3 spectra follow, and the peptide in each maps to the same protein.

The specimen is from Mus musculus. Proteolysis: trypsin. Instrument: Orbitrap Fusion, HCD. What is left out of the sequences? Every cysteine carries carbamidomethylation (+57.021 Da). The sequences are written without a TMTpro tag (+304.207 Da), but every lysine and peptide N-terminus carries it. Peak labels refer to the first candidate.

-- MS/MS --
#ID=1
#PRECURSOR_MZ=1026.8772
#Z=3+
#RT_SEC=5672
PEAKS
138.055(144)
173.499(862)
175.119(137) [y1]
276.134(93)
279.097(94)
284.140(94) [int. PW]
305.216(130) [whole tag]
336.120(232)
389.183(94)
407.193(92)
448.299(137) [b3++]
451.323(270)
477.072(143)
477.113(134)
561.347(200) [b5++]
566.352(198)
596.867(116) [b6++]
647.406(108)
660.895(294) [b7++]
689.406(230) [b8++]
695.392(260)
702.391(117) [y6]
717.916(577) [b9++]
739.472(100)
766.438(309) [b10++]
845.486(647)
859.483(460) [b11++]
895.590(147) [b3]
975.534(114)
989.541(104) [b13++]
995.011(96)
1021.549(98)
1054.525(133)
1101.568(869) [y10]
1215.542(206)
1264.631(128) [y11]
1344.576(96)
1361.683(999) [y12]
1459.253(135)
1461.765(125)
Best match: TGKPEAQGGPWPYPSSQTQQAVR [confident, 99%]

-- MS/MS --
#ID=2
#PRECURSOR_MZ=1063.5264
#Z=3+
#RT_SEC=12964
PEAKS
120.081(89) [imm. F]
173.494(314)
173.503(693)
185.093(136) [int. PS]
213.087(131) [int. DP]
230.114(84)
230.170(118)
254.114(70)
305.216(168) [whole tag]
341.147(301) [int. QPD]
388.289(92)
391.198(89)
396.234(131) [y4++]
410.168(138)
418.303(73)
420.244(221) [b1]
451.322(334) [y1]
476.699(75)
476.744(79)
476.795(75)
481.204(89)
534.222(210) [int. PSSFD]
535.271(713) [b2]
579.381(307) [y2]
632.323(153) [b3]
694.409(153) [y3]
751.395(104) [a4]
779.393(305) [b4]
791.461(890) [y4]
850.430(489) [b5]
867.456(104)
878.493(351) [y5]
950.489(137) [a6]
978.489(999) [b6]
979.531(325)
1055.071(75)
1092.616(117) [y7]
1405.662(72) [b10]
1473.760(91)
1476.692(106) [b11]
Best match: DDPFAQPDQSAPSSFDSLTSPDQK [confident, 99%]

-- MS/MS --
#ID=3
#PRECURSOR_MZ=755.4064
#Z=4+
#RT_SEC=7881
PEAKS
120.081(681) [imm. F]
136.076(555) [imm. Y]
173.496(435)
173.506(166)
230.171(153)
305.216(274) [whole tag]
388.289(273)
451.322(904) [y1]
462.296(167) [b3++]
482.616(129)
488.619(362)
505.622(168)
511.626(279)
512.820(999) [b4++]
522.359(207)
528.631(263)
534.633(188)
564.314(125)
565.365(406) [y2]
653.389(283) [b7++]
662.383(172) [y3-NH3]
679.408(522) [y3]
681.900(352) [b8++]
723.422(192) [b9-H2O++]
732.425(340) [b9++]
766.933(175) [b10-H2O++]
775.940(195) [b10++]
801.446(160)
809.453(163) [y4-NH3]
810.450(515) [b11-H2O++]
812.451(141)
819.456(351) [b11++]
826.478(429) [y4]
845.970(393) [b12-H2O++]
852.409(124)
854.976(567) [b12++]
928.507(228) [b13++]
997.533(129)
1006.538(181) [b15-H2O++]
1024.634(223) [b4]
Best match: KGETPPSGTSSAFSSYFNNK [confident, 99%]

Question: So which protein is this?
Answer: Disabled homolog 2 (Dab2, P98078).

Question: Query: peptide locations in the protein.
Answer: DDPFAQPDQSAPSSFDSLTSPDQK (297-320), TGKPEAQGGPWPYPSSQTQQAVR (354-376), KGETPPSGTSSAFSSYFNNK (668-687).

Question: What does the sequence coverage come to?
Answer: Together they cover 67 out of 766 residues (9%).